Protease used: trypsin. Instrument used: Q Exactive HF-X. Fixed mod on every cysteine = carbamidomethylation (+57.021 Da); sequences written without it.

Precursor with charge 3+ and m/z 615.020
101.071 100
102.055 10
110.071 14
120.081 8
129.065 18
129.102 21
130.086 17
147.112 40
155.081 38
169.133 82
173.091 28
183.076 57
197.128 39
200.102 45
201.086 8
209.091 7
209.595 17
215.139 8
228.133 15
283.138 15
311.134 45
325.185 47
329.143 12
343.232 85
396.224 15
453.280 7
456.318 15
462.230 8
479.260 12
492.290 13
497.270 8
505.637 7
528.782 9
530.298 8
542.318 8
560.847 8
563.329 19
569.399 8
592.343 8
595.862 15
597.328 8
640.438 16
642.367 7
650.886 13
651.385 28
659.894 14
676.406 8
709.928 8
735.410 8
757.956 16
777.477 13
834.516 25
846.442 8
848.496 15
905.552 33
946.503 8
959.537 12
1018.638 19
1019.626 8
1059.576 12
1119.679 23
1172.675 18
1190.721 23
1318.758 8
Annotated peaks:
101.071,imm Q
102.055,a1
110.071,imm H
129.065,AG internal
129.102,y1-H2O
130.086,y1-NH3
147.112,y1
169.133,PV-CO internal
173.091,a2
183.076,b2-H2O
197.128,PV internal
200.102,AQ internal
201.086,b2
215.139,TL internal
228.133,VQ internal
311.134,b3-H2O
325.185,QPV internal
329.143,b3
343.232,y3
396.224,AQPV internal
453.280,y9^2
456.318,y4
497.270,PVQAT internal
505.637,y15^3
569.399,y5
595.862,y12^2
640.438,y6
650.886,y13-H2O^2
651.385,y13-NH3^2
659.894,y13^2
757.956,y15^2
834.516,y8
848.496,y17-H2O^2
905.552,y9
1018.638,y10
1119.679,y11
1190.721,y12
Ranking:
  EAQPVQATLAGHALLPVK, 0.99
Molecular formula: C83H139N23O24
Calculated monoisotopic mass: 1842.0363 Da
Intensity explained: 76%
Backbone bonds with an ion: 13 of 17
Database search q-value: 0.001
Termini: one end was not made by the enzyme
Residues whose order the peaks leave open: E1-A2, P4-V5, G11-H12, P16-V17